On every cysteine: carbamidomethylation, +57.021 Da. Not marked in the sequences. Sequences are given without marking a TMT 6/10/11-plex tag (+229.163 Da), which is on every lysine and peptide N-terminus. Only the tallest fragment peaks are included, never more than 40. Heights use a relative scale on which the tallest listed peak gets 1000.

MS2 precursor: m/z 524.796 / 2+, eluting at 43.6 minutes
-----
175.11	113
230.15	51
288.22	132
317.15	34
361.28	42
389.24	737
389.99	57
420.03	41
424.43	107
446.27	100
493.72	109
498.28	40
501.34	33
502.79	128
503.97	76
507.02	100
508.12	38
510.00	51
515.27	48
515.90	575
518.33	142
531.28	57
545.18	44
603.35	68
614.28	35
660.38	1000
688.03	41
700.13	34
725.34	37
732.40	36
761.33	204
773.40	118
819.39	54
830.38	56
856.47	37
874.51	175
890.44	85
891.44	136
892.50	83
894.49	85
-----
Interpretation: SVDETLR, probability 35%; or SEVDLTR, probability 35%; or something else, probability 30%
More than one peptide fits the precursor and some of the fragments.
Observed mass: 1047.577 Da
Marked peaks for the leading candidate:
y1: 175.11
y2: 288.22
y3: 389.24
y4-NH3: 501.34
prec-H2O 2+: 515.90
y4: 518.33
b3: 531.28
b4: 660.38
y6: 732.40
b5: 761.33
b6-H2O: 856.47
b6: 874.51

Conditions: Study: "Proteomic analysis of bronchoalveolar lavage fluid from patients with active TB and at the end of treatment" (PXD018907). Organism of origin: Homo sapiens. Exploratory study of the host proteome in bronchoalveolar lavage fluid supernatant from tuberculosis patients, comparing active pretreatment TB cases with clinically cured patients at the end of standard 6-month therapy (one of whom later relapsed). All ten patient samples were multiplexed in a single TMT 10-plex set and fractionated into 10 fractions before LC-MS. Sample details: material: bronchoalveolar lavage fluid supernatant; mixed groups: active TB pretreatment and end of treatment in one TMT set; extract: albumin and IgG depleted, C18 StageTip fractionated peptides; fraction: fraction 1. Protease: trypsin. Tandem mass spectra were obtained on Orbitrap Fusion Lumos by means of CID fragmentation. Fragment tolerance: 0.5 m/z.